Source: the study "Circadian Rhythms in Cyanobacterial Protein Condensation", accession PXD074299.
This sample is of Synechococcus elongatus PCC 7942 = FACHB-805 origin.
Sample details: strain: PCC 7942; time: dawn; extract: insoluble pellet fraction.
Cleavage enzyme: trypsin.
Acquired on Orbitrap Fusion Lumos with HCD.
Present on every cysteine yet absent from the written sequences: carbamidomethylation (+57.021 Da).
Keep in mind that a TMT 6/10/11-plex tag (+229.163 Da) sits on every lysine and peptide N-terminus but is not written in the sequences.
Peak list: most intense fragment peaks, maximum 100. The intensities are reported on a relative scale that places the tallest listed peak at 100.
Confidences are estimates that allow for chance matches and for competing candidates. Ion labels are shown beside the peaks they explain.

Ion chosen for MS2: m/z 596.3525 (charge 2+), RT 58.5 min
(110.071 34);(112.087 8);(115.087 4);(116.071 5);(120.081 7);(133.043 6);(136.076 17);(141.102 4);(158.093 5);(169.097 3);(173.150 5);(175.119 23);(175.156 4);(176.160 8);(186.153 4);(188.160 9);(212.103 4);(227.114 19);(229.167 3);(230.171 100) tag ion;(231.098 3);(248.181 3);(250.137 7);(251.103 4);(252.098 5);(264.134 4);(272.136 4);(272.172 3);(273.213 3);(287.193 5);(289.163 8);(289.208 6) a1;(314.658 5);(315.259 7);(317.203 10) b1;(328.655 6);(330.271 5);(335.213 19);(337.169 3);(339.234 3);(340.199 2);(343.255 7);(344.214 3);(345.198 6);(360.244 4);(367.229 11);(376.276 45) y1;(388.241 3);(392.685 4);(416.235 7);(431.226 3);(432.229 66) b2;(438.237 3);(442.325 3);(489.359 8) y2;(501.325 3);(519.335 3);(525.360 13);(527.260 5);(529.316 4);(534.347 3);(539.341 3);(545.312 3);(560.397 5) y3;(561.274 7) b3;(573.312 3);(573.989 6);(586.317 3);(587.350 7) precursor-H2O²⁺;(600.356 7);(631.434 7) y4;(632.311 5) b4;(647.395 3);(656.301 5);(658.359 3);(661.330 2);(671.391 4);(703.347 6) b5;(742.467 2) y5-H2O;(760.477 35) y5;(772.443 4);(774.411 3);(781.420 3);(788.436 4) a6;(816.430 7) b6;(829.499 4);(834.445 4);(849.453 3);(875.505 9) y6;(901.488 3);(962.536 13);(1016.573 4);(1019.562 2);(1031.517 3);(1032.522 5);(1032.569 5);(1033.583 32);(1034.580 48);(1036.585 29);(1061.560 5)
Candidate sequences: {"SN(deam)EAALK": "99%"}
Modifications: deamidation on N2 | Elemental formula: C46[13C]8H92N10[15N]2O17 | Monoisotopic mass: 1190.6912 Da | Precursor error: -0.7 ppm | Matched intensity: 37% | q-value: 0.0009 | Protein: NAD(P)H-quinone oxidoreductase subunit 2 (ndhB, P29801) | Protein positions: 159-165